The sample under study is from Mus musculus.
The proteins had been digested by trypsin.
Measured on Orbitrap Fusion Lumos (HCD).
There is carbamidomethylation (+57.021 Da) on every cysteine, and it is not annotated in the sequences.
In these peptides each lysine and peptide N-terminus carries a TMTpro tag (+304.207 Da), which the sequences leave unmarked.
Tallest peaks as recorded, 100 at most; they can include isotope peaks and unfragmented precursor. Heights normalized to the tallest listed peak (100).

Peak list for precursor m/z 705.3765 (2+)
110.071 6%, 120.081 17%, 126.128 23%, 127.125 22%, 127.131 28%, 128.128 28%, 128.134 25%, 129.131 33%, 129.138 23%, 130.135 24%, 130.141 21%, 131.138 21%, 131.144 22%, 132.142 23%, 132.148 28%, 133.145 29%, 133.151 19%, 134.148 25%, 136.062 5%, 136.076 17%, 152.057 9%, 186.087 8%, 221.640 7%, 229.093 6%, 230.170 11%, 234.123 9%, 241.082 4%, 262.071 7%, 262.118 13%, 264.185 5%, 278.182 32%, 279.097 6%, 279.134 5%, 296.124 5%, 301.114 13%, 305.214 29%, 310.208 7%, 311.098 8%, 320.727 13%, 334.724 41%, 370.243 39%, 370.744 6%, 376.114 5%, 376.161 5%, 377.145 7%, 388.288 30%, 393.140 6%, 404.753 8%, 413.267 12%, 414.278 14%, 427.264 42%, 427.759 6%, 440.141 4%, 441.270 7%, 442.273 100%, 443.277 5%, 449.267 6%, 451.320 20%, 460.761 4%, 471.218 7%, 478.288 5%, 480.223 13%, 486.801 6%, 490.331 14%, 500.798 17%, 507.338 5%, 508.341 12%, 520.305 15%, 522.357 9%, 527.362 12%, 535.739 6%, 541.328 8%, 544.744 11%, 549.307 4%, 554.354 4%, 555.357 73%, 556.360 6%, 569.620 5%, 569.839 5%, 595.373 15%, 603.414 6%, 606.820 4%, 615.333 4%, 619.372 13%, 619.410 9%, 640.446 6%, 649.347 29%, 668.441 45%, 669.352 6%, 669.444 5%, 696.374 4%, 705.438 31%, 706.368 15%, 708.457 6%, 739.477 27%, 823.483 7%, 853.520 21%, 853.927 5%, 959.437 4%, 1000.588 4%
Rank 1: HILANFNNY
Conf.: very strong
Modified residues: only the fixed ones | Elemental formula: C59[13C]7H97N15[15N]2O17 | Intensity explained: 63% | Cleavages seen: 7 of 8 | From protein: Translationally-controlled tumor protein (Tpt1, P63028) | Protein positions: 124-132 | Neutral mass: 1408.738 Da | Peptide ends: one end was not made by the enzyme | Order taken from the database: N8-Y9
Matched peaks: 442.273: b1, 555.357: b2, 668.441: b3, 427.264: b5^2, 370.243: b4^2, 129.131: reporter, 305.214: tag ion, 133.145: reporter, 128.128: reporter, 132.148: reporter, 127.131: reporter, 739.477: b4, 128.134: reporter, 134.148: reporter, 130.135: reporter, 126.128: reporter, 129.138: reporter, 132.142: reporter, 127.125: reporter, 131.144: reporter, 130.141: reporter, 853.520: b5, 131.138: reporter, 133.151: reporter, 136.076: immonium Y, 120.081: immonium F, 500.798: b6^2, 414.278: a1, 262.118: int(NF), 527.362: a2, 234.123: int(NF-CO), 186.087: int(AN), 393.140: y3-NH3, 640.446: a3, 279.097: y2-NH3, 556.360: b2 M+1, 229.093: int(NN), 370.744: b4^2 M+1, 110.071: immonium H, 669.444: b3 M+1, 376.161: int(NFN), 443.277: b1 M+1, 296.124: y2, 1000.588: b6, 696.374: precursor-H2O^2, 549.307: b7-NH3^2